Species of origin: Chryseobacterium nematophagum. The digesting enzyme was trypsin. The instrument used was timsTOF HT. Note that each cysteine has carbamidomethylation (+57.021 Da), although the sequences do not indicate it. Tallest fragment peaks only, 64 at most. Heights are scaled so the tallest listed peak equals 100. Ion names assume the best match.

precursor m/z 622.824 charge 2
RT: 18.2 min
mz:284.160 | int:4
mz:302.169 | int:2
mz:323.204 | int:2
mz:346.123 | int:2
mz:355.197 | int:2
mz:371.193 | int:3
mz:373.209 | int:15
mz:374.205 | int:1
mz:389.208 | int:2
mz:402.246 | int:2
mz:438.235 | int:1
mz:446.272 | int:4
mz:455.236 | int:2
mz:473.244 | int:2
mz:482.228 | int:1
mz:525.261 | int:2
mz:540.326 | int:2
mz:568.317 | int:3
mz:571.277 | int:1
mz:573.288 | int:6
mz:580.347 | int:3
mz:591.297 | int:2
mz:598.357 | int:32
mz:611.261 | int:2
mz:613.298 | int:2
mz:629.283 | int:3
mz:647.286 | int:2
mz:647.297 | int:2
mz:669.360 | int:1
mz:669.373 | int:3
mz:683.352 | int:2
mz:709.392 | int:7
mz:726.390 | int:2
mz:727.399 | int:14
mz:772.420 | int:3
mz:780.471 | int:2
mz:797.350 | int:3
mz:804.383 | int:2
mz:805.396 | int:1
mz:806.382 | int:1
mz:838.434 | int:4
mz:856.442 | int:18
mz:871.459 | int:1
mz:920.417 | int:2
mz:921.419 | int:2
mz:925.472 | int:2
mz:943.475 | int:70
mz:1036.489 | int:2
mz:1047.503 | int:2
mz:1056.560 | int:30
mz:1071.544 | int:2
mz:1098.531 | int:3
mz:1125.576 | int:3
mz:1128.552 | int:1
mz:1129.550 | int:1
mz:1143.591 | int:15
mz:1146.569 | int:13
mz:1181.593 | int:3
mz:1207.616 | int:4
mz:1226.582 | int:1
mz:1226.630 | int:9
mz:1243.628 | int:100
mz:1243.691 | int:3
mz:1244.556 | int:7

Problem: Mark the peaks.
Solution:
mz,ion
284.16,b3-H2O
302.17,b3
346.12,int(SEE)
355.20,y3-H2O
371.19,b4-H2O
373.21,y3
580.35,y5-H2O
598.36,y5
629.28,b6-H2O
647.29,b6
709.39,y6-H2O
727.40,y6
838.43,y7-H2O
856.44,y7
925.47,y8-H2O
943.48,y8
1056.56,y9
1098.53,b10
1125.58,y10-H2O
1143.59,y10

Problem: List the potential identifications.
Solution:
* TSISEEPKPEK (99%)

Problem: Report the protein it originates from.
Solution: Transcription termination factor Rho (rho, A0A3M7TF54), residues 106 to 116.

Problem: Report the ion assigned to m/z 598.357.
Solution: The identity of the m/z 598.357 peak is y5: the last 5 residues (PKPEK), charge 1+.

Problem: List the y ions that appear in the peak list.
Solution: y3, y5, y6, y7, y8, y9 and y10.

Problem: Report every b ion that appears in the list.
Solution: b3, b6 and b10.